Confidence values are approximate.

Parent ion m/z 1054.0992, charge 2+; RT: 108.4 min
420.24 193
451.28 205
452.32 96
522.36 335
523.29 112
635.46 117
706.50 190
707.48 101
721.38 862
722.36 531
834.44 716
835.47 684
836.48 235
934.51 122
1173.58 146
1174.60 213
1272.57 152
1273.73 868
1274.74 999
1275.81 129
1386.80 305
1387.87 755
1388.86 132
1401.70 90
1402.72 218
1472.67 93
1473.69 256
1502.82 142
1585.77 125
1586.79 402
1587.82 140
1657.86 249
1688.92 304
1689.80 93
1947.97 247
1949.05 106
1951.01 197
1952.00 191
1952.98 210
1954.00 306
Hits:
1) [+304.2071]-DWDLPELVEAIAK[+304.2071]: 0.99
Calculated mass: 2106.1858 Da | Matched intensity: 46% | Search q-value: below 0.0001 | Taxon: Streptomyces formicae | Measured neutral mass: 2106.184 Da | Residues whose order the peaks leave open: W2-D3, P5-L7
Peak annotations:
420.24 193 b1
451.28 205 y1
452.32 96 unassigned
522.36 335 y2
523.29 112 y2 isotope
635.46 117 y3
706.50 190 y4
707.48 101 y4 isotope
721.38 862 b3
722.36 531 b3 isotope
834.44 716 b4
835.47 684 unassigned
836.48 235 unassigned
934.51 122 y6
1173.58 146 b7
1174.60 213 unassigned
1272.57 152 b8
1273.73 868 y9
1274.74 999 unassigned
1275.81 129 unassigned
1386.80 305 y10
1387.87 755 unassigned
1388.86 132 unassigned
1401.70 90 b9
1402.72 218 unassigned
1472.67 93 b10
1473.69 256 unassigned
1502.82 142 unassigned
1585.77 125 b11
1586.79 402 unassigned
1587.82 140 unassigned
1657.86 249 unassigned
1688.92 304 unassigned
1689.80 93 unassigned
1947.97 247 unassigned
1949.05 106 unassigned
1951.01 197 unassigned
1952.00 191 unassigned
1952.98 210 unassigned
1954.00 306 unassigned

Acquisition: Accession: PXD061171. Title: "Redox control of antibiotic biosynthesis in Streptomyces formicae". In terms of species, the sample is from Streptomyces formicae. The sample: material: whole-cell biomass; medium: SFM agar; time: 5 days growth. Protease used: trypsin. The fragmentation method was CID, and the measurements were made on Orbitrap Eclipse. Fragment tolerance: 0.5 m/z.